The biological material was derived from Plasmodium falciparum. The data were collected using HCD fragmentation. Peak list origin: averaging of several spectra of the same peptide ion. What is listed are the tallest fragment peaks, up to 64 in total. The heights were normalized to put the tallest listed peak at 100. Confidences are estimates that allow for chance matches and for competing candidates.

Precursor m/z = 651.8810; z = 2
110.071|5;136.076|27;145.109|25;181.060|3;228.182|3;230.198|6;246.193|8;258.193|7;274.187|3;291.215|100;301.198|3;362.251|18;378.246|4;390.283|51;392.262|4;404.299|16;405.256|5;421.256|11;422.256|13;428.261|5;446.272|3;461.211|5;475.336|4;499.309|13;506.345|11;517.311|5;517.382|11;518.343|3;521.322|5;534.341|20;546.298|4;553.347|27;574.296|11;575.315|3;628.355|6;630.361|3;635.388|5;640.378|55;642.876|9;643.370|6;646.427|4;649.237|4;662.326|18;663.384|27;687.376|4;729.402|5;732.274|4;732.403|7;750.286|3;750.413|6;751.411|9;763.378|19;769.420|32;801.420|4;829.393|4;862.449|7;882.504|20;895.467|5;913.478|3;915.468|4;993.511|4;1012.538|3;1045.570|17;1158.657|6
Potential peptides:
1. (+144.10)-LYLESYVK(+144.10) (confident, 99%)
Modified residues: an iTRAQ 4-plex tag on the N-terminus and an iTRAQ 4-plex tag on K8
Chemical formula: C57[13C]6H99N11[15N]2O16
Explained intensity: 66%
Order not shown by the fragments: none
Explained peaks:
immonium Y: 136.076
intact tag: 145.109
a1: 230.198
b1: 258.193
y1-NH3: 274.187
y1: 291.215
y2: 390.283
b2: 421.256
a3: 506.345
b3: 534.341
y3: 553.347
a4: 635.388
y4: 640.378
parent-H2O++: 642.876
parent-NH3++: 643.370
b4: 663.384
b5-H2O: 732.403
b5: 750.413
y5-H2O: 751.411
y5: 769.420
y6: 882.504
b6-H2O: 895.467
b6: 913.478
b7: 1012.538
y7: 1045.570